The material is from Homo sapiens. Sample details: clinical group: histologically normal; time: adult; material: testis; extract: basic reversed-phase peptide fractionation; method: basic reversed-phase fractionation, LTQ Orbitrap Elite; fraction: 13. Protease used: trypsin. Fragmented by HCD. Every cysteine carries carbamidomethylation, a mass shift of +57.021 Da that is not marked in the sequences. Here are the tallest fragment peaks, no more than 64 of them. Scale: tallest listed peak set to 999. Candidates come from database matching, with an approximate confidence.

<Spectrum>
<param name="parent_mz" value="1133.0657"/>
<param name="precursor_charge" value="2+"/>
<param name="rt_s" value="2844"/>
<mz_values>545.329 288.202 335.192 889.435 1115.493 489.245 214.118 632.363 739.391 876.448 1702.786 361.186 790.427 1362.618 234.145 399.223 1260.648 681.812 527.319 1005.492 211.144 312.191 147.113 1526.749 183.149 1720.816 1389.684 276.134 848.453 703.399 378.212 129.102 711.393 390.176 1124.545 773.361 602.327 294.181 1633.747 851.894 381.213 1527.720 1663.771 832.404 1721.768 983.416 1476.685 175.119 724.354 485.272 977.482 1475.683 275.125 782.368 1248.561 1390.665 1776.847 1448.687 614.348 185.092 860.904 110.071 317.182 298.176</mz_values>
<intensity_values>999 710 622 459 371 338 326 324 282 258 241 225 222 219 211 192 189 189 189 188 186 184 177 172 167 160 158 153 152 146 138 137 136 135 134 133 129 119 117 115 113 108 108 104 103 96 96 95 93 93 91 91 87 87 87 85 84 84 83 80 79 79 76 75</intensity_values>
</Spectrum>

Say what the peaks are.
mz,ion
147.113,y(1)+
234.145,y(2)+
335.192,y(3)+
545.329,y(5)+
632.363,y(6)+
703.399,y(7)+
790.427,y(8)+
1260.648,y(13)+
1389.684,y(14)+
1526.749,y(15)+
832.404,y(16)++
214.118,b(2)+
361.186,b(3)+
489.245,b(4)+
602.327,b(5)+
739.391,b(6)+
876.448,b(7)+
1005.492,b(8)+
1248.561,b(11)+
1362.618,b(12)+
681.812,b(12)++
1475.683,b(13)+
1720.816,b(16)+
860.904,b(16)++
129.102,y(1)-H2O+
317.182,y(3)-H2O+
527.319,y(5)-H2O+
614.348,y(6)-H2O+
773.361,b(14)-NH3++
1702.786,b(16)-H2O+
851.894,b(16)-H2O++
711.393,a(6)+
848.453,a(7)+
1124.545,precursor-NH3++
183.149,internal PL-CO
185.092,internal SP
211.144,internal PL
275.125,internal HH
276.134,internal FQ
294.181,internal PLT-H2O
298.176,internal SPL
312.191,internal PLT
390.176,internal NFQ
399.223,internal SPLT
110.071,imm(H)
1476.685,b(13)+ isotope

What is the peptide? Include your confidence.
VNFQIHHEGGENISASPLTSK
Confidence: 99%

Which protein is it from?
NBAS subunit of NRZ tethering complex (NBAS, A2RRP1), residues 1369 to 1389.

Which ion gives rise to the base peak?
The identity of the m/z 545.329 peak is y(5)+: the last 5 residues (PLTSK), charge 1+.